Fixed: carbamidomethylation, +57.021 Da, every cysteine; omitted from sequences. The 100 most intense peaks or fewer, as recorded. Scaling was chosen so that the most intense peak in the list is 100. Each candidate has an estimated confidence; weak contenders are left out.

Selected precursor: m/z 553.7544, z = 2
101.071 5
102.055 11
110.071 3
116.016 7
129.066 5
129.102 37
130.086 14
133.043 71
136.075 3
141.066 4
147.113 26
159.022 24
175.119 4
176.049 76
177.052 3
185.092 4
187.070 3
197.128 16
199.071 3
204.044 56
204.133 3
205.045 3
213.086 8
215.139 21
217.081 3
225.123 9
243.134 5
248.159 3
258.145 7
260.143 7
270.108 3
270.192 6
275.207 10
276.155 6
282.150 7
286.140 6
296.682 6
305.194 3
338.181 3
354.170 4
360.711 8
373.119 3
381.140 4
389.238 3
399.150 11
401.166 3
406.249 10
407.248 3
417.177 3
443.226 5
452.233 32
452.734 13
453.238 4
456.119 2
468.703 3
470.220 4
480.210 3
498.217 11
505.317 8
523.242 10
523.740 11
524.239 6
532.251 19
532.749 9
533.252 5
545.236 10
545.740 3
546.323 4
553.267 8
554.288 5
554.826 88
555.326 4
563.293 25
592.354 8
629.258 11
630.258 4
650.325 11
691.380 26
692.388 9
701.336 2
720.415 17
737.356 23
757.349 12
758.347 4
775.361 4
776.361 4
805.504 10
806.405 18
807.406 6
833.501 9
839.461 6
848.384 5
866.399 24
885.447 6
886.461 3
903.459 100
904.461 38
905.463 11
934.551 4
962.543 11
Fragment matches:
147.11,y1 +K
275.21,y2 +K
406.25,y3 +M
505.32,y4 +V
691.38,y6 +GE
806.41,y7 +D
903.46,y8 +P
452.23,y8++
204.04,b1 +(+43.01)-C
129.10,y1-H2O
130.09,y1-NH3
885.45,y8-H2O
443.23,y8-H2O++
176.05,a1
545.24,parent-NH3++
270.11,internal PDG
286.14,internal GEV
399.15,internal PDGE
401.17,internal DGEV
417.18,internal GEVM
498.22,internal PDGEV
629.26,internal PDGEVM
102.06,imm(E)
133.04,imm(C(cam))
177.05,a1 13C
205.05,b1 13C
407.25,y3 13C
452.73,y8++ 13C
453.24,y8++ 13C2
545.74,parent-NH3++ 13C
630.26,internal PDGEVM 13C
692.39,y6 13C
807.41,y7 13C
904.46,y8 13C
905.46,y8 13C2
Match: (+43.01)-CPDGEVMKK (confidence 0.99)
Chemical formula: C44H75N13O16S2
Observed mass: 1105.494 Da
Residues the ladder does not order: G4-E5

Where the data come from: Source organism: Homo sapiens. Digestion: trypsin. The fragments were produced by HCD.